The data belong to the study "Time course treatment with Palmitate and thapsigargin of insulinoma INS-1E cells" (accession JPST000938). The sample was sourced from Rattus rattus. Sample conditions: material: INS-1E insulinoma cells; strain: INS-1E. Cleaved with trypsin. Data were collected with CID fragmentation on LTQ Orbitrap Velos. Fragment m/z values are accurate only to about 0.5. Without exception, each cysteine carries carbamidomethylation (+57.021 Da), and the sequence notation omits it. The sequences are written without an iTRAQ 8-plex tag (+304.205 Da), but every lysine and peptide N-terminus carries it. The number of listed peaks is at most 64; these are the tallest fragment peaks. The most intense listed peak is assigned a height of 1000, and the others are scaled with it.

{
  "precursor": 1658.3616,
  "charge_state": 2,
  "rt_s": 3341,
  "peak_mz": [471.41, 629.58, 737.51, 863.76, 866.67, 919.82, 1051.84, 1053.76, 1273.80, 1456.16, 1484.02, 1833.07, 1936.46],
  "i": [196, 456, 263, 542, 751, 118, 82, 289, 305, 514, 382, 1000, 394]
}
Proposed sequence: EKPYFPIPEDCTFIQNVPLEDR - tentative
Explained peaks: y5 = 629.58 | y12-H2O++ = 737.51 | b2 = 866.67 | b5 = 1273.80 | b7 = 1484.02 | y15 = 1833.07